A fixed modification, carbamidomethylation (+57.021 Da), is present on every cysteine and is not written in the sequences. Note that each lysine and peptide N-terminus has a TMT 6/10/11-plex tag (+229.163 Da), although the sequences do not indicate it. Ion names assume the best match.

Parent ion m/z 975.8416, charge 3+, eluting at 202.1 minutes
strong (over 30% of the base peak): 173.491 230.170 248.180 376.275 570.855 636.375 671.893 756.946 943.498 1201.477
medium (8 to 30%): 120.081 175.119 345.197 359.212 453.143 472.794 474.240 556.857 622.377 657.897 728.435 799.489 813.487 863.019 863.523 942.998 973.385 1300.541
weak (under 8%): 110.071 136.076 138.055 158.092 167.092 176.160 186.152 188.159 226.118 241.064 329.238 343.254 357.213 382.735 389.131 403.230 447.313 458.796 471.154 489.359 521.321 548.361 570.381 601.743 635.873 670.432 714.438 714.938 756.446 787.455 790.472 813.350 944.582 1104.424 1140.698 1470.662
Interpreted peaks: 175.12 (y1), 813.35 (y6), 973.39 (y7), 1104.42 (y8), 1201.48 (y9), 1300.54 (y10), 1470.66 (y12), 359.21 (b1), 474.24 (b2), 944.58 (b4), 472.79 (b4++), 521.32 (b5++), 1140.70 (b6), 570.86 (b6++), 636.38 (b7++), 671.89 (b8++), 728.44 (b9++), 756.95 (b10++), 813.49 (b11++), 863.02 (b12++), 158.09 (y1-NH3), 389.13 (int. PMC), 136.08 (immonium Y), 230.17 (intact tag), 863.52 (b12++ isotope)
Candidate sequences:
1) EDIKPVMALGIVPMCSYQMER, 0.99
Modified residues: only the fixed ones | Calculated mass: 2924.5038 Da | Explained intensity: 59% | Bonds covered: 15 of 20 | Precursor neutral mass: 2924.503 Da | Stretches of unproven order: I3-K4, S16-E20

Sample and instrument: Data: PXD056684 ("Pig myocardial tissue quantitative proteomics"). Species sampled: Sus scrofa domesticus. Sample conditions: strain: Large White; material: myocardial tissue. Proteolysis: trypsin. Precursors were fragmented using HCD; instrument: Orbitrap Fusion.